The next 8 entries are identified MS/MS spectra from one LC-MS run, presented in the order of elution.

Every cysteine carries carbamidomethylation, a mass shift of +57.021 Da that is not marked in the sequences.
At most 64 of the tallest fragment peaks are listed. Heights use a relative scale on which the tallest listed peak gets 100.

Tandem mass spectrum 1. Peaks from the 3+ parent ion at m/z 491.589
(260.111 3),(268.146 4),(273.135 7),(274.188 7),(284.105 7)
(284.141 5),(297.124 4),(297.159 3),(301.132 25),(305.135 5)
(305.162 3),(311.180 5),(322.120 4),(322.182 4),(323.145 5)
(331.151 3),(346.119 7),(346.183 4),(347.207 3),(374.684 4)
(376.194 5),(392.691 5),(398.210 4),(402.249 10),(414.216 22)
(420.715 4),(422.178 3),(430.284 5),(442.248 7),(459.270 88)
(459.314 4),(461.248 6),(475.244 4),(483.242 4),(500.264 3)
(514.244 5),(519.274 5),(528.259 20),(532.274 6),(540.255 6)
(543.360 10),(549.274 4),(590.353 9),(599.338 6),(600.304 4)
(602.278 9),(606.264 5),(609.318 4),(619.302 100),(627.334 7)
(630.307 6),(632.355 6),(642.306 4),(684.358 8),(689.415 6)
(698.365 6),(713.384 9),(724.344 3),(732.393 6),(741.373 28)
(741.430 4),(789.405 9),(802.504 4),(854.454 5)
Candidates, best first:
#1 YHINVGGLCGQVR	secure, 99%
Elemental formula: C63H101N21O18S; Organism: Hordeum vulgare
Explained peaks:
  273.14 a2+
  274.19 y2+
  301.13 b2+
  305.16 b5-H2O++
  346.12 internal CGQ
  402.25 y3+
  414.22 b3+
  442.25 y4-NH3+
  459.27 y4+
  500.26 a4+
  528.26 b4+
  599.34 a5+
  602.28 y5-NH3+
  609.32 b5-H2O+
  619.30 y5+
  627.33 b5+
  684.36 b6+
  724.34 b7-NH3+
  732.39 y6+
  741.37 b7+
  789.41 y7+
  854.45 b8+

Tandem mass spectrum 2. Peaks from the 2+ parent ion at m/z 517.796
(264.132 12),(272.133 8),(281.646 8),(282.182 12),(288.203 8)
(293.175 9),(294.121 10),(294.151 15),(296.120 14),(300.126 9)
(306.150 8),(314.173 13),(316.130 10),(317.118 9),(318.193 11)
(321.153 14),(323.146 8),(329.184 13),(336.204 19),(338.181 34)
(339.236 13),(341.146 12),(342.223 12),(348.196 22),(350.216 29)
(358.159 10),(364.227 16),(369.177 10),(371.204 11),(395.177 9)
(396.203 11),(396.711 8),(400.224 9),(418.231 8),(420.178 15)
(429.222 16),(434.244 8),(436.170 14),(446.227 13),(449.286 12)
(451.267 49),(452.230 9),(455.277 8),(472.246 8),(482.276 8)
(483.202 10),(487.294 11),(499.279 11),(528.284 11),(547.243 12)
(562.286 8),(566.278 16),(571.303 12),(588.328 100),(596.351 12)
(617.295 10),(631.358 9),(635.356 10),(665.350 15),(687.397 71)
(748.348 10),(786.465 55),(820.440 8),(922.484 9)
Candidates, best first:
#1 TFVVHLYR	secure, 99%
Elemental formula: C50H75N13O11; Organism: Hordeum vulgare
Explained peaks:
  321.15 y2-NH3+
  336.20 internal VVH
  338.18 y2+
  348.20 b3+
  434.24 y3-NH3+
  449.29 internal VVHL
  451.27 y3+
  571.30 y4-NH3+
  588.33 y4+
  687.40 y5+
  786.47 y6+

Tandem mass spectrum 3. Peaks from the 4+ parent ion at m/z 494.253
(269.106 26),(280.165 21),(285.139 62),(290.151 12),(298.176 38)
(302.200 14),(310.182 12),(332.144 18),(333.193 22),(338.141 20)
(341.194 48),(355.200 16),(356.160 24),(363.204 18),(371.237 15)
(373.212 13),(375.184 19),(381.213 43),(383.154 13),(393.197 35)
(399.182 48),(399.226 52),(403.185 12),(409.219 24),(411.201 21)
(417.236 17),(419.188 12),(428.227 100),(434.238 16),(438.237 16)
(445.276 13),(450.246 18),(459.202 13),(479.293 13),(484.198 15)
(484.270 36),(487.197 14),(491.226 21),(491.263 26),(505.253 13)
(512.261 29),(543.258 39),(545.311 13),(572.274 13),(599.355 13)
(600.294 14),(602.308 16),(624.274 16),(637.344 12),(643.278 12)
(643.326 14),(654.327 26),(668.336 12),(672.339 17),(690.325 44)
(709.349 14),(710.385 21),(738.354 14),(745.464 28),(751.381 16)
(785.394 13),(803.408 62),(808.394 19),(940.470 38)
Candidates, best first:
#1 LTTTIGTTNMHLFDSHGK	probable, 90%
Elemental formula: C85H136N24O28S; Organism: Hordeum vulgare
Explained peaks:
  298.18 b3-H2O+
  341.19 y3+
  373.21 internal TTIG
  383.15 internal NMH
  393.20 y7-H2O++
  399.23 b4-H2O+
  411.20 y4-NH3+
  417.24 b4+
  428.23 y4+
  484.20 internal TNMH
  487.20 internal FDSH
  543.26 y5+
  690.33 y6+
  785.39 y7-H2O+
  803.41 y7+
  808.39 b15-H2O++
  940.47 y8+
Likely interfering peptide: FHNIYGPYGTWK/3 at m/z 494.91, with y2+ 333.19, b3+ 399.18, y4+ 491.26, b4+ 512.26, y5+ 654.33, y6+ 751.38

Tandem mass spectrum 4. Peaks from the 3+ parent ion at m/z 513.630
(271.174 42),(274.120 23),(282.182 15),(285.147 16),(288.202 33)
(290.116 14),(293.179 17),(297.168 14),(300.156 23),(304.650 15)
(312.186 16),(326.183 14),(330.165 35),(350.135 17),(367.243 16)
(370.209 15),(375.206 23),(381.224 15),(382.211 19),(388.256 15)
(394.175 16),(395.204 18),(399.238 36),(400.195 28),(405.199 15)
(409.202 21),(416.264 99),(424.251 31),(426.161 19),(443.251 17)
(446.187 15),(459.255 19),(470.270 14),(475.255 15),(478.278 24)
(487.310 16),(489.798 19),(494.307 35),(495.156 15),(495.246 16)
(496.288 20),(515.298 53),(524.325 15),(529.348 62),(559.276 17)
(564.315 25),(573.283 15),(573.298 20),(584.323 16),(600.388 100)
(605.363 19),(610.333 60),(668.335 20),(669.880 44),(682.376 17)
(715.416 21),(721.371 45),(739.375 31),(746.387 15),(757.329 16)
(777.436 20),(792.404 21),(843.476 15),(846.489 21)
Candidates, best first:
#1 SLEPLRQDALQLR	secure, 99%
Elemental formula: C66H115N21O21; Organism: Hordeum vulgare
Explained peaks:
  271.17 y2-NH3+
  288.20 y2+
  300.16 internal DAL
  330.17 b3+
  399.24 y3-NH3+
  400.20 internal RQD
  416.26 y3+
  496.29 internal EPLR
  529.35 y4+
  600.39 y5+
  605.36 y10++
  610.33 internal PLRQD
  669.88 y11++
  715.42 y6+
  843.48 y7+

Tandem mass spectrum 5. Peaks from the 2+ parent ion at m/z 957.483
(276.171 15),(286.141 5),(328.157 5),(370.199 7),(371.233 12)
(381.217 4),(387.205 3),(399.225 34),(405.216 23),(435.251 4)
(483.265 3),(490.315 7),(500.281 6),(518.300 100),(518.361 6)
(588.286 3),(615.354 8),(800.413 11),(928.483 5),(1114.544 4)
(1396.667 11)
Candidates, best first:
#1 FKELPPTDADWYYIR	probable, 90%
Elemental formula: C92H128N20O25; Organism: Hordeum vulgare
Explained peaks:
  276.17 b2+
  371.23 internal KEL
  387.21 b3-H2O+
  405.22 b3+
  518.30 b4+
  615.35 b5+
  800.41 y5+
  928.48 b8+
  1114.54 b10+
  1396.67 y11+

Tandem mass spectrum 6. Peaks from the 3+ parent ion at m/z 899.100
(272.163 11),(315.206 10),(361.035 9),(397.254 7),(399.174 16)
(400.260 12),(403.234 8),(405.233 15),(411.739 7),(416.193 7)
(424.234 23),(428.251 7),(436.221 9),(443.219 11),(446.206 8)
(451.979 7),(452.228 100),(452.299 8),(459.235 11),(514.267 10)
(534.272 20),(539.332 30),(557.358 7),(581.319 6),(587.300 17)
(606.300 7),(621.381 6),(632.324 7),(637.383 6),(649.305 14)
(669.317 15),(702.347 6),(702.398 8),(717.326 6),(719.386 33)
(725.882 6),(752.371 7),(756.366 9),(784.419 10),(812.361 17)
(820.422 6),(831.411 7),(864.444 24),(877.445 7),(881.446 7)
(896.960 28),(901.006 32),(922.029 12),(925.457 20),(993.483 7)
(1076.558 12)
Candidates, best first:
#1 AVSGHPGLPMGCAPMGHILYDEVMR	probable, 90%
Elemental formula: C116H183N33O33S4
Explained peaks:
  405.23 y3+
  424.23 a5+
  452.23 b5+
  534.27 y4+
  606.30 b7+
  649.31 y5+
  719.39 b8+
  812.36 y6+
  925.46 y7+

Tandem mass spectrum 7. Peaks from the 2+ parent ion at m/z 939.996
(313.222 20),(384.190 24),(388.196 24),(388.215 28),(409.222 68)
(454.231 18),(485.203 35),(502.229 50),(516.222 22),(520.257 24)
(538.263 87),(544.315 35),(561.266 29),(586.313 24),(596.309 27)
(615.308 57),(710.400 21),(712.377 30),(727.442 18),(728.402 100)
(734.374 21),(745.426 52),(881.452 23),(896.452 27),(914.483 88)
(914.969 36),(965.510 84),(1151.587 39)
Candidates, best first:
#1 SKGDNLLWGGSLIEYAR	probable, 90%
Elemental formula: C84H131N23O26; Organism: Hordeum vulgare
Explained peaks:
  409.22 y3+
  485.20 b5-NH3+
  502.23 b5+
  520.26 y4-H2O+
  538.26 y4+
  615.31 b6+
  710.40 b7-H2O+
  728.40 b7+
  896.45 b8-H2O+
  914.48 b8+
  965.51 y9+
  1151.59 y10+

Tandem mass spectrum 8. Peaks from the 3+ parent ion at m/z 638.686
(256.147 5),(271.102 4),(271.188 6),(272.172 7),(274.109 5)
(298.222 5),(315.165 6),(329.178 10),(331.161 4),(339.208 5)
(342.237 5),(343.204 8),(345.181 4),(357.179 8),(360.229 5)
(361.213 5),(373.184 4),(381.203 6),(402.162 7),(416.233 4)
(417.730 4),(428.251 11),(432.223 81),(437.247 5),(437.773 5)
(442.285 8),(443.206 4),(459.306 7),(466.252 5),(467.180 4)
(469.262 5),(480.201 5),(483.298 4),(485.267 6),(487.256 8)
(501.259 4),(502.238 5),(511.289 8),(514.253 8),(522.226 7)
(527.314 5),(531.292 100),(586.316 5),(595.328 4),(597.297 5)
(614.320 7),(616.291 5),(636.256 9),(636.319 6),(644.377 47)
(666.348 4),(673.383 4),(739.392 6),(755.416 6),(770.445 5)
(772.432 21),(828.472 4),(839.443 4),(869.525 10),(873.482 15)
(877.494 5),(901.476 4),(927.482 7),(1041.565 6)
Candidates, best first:
#1 LQSDAVKDAITQIVGEAR	probable, 90%
Elemental formula: C81H140N24O29; Organism: Hordeum vulgare
Explained peaks:
  329.18 b3+
  357.18 internal VGEA
  402.16 internal QSDA
  428.25 internal KDAI
  432.22 y4+
  437.25 y8++
  485.27 y9-NH3++
  531.29 y5+
  597.30 b6-NH3+
  614.32 b6+
  644.38 y6+
  755.42 y7-NH3+
  772.43 y7+
  839.44 b8-H2O+
  873.48 y8+
  1041.57 b10+

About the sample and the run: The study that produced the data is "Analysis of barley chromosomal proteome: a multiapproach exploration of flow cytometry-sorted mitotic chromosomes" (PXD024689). The sample was prepared from Hordeum vulgare. The sample: strain: Morex. For digestion, trypsin was used. Data were collected on maXis.